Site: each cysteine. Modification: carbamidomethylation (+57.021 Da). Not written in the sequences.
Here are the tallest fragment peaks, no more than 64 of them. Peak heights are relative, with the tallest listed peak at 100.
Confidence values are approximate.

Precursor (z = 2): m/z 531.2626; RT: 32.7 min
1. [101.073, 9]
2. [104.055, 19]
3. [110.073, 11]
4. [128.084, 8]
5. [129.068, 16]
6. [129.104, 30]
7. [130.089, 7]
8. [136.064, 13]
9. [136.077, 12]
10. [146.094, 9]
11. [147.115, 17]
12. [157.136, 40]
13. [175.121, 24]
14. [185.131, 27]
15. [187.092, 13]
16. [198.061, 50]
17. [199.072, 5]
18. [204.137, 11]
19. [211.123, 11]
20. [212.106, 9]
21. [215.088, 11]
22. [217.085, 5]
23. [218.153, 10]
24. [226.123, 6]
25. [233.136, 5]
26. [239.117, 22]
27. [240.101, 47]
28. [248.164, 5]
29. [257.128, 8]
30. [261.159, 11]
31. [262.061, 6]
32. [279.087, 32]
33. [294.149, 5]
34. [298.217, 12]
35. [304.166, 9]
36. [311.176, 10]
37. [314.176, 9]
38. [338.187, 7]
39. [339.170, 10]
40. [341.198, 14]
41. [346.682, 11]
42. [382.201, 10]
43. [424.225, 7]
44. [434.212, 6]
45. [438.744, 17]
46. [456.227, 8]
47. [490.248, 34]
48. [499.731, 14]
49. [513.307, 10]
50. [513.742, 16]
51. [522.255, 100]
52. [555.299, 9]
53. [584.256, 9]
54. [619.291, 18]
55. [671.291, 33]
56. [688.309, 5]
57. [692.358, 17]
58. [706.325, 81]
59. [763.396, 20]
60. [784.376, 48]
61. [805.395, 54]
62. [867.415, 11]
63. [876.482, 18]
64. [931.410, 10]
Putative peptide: QQVSEWER, secure
Modifications: none; Molecular formula: C45H68N14O16; Intensity explained: 37%; Cleavages seen: 6 of 7; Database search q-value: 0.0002; Observed mass: 1060.511 Da; Residues the ladder does not order: none
Fragment ions: prec-H2O 2+ (522.26) | y5 (706.33) | y6 (805.40) | b2-NH3 (240.10) | y3 (490.25) | y1 (175.12) | b2-H2O (239.12) | y4 (619.29) | b3-NH3 (339.17) | y2 (304.17) | a1 (101.07) | b2 (257.13) | b3-H2O (338.19) | y5-H2O (688.31)

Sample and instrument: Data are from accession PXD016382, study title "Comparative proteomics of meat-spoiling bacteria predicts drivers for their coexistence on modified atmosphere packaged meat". Digest: trypsin. Tandem mass spectra were obtained on Q Exactive HF-X by means of HCD fragmentation.